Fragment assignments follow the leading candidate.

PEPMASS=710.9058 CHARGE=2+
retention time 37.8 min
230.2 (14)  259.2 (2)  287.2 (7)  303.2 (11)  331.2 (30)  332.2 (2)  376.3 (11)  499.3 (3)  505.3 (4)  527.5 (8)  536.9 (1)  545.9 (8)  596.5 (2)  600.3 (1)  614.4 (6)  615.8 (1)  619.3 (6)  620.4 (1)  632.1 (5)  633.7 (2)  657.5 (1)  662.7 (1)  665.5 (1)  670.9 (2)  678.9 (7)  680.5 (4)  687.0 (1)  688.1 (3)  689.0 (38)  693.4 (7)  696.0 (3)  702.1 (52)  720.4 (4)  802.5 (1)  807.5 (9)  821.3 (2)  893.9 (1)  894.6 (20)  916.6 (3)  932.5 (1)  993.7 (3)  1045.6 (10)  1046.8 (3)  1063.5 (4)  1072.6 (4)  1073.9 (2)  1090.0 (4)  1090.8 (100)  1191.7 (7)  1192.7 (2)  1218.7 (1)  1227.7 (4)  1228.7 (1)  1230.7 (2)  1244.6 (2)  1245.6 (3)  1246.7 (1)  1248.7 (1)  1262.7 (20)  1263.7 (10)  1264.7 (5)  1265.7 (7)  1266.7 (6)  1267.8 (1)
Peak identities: 376.3 y1, 505.3 y2, 619.3 y3, 720.4 y4, 807.5 y5, 894.6 y6, 993.7 y7, 1090.8 y8, 545.9 y8^2, 331.2 b1, 527.5 b3, 614.4 b4, 802.5 b6, 916.6 b7, 1045.6 b8, 1072.6 y8-H2O, 303.2 a1, 499.3 a3, 702.1 p-H2O^2, 620.4 y3 iso1
Candidates:
1. (+229.16)-TPVSSTNEK(+229.16), probability 99%
Formula: C55[13C]8H107N13[15N]2O21 | Calculated monoisotopic mass: 1419.7975 Da | Error: -0.3 ppm | Cleavages seen: 8 of 8 | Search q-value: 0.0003 | Peptide ends: one end was not made by the enzyme

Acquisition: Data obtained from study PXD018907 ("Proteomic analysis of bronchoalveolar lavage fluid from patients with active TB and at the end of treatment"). The sample was prepared from Homo sapiens. The sample: material: bronchoalveolar lavage fluid supernatant; mixed groups: active TB pretreatment and end of treatment in one TMT set; extract: albumin and IgG depleted, C18 StageTip fractionated peptides; fraction: fraction 3. The digest was prepared with trypsin. Run on Orbitrap Fusion Lumos, fragmented with CID. Fragment m/z values are accurate only to about 0.5.